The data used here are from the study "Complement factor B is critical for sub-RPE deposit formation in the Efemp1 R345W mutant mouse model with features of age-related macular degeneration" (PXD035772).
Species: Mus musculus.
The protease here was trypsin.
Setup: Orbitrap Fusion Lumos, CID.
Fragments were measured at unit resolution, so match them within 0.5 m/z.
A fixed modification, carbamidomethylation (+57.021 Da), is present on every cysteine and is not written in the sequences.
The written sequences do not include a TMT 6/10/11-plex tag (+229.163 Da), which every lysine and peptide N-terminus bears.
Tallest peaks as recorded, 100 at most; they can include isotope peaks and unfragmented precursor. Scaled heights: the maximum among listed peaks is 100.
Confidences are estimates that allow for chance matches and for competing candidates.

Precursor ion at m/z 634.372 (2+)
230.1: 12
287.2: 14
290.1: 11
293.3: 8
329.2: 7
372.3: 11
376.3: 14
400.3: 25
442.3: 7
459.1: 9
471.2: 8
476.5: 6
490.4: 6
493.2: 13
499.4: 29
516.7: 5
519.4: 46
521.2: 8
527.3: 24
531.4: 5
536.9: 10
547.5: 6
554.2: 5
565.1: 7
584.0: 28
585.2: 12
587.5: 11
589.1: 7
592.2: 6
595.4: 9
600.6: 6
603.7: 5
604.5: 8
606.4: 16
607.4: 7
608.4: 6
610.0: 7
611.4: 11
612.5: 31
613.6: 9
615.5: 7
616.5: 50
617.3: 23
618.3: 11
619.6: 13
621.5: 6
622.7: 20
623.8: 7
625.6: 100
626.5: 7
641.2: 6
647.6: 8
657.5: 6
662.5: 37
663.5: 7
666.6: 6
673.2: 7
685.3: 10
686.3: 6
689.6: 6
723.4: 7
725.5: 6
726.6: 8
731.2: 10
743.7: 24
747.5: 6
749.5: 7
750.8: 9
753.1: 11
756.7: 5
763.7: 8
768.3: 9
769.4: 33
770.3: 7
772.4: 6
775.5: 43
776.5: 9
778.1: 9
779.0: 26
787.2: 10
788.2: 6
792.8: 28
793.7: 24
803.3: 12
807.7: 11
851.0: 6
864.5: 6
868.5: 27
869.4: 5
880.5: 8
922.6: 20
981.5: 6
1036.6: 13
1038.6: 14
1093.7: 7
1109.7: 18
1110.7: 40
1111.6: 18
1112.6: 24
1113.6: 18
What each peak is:
| m/z | ion |
|---|---|
| 493.2 | y4 |
| 606.4 | y5 +I |
| 769.4 | y6 +Y |
| 868.5 | y7 +V |
| 981.5 | y8 +L |
| 287.2 | b1 +G |
| 400.3 | b2 +L |
| 499.4 | b3 +V |
| 662.5 | b4 +Y |
| 775.5 | b5 +I |
| 922.6 | b6 +F |
| 1036.6 | b7 +N |
| 1093.7 | b8 +G |
| 329.2 | y3-NH3 |
| 372.3 | a2 |
| 747.5 | a5 |
| 625.6 | precursor-H2O++ |
| 607.4 | y5 iso1 |
| 663.5 | b4 iso1 |
| 770.3 | y6 iso1 |
| 776.5 | b5 iso1 |
| 869.4 | y7 iso1 |
Top candidate: GLVYIFNGR
Confidence: 99%
Modified residues: only the fixed ones
Calculated mass: 1266.7287 Da
Intensity explained: 32%
Bonds covered: 8 of 8
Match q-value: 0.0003
Protein match: Integrin alpha-V (Itgav, P43406)
Species: Mus musculus
Observed mass: 1266.729 Da
Residues the ladder does not order: none